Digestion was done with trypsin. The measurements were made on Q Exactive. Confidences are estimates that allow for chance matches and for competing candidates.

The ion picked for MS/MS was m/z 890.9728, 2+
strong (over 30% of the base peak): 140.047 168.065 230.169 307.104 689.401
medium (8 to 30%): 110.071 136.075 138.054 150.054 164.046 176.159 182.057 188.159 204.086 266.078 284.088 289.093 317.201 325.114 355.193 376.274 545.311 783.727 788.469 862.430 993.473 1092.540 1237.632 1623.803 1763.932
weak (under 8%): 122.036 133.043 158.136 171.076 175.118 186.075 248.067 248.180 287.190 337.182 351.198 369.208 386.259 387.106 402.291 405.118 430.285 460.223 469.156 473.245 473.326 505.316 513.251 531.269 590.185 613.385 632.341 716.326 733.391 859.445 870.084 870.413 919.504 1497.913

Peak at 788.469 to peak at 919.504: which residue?
The match is methionine (M): gap 131.035, residue mass 131.040.

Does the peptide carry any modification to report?
Yes: a TMT 6/10/11-plex tag on the N-terminus and a TMT 6/10/11-plex tag on K12.

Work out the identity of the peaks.
mz,ion
376.274,y1 +K[TMT6plex]
505.316,y2 +E
689.401,y4 +PS
788.469,y5 +V
919.504,y6 +M
317.201,b1 +[TMT6plex]-S
430.285,b2 +L
545.311,b3 +D
632.341,b4 +S
733.391,b5 +T
862.430,b6 +E
993.473,b7 +M
1092.540,b8 +V
402.291,a2
230.169,whole tag

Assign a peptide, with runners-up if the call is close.
- [TMT6plex]-SLDSTEMVPSEK[TMT6plex] (0.99)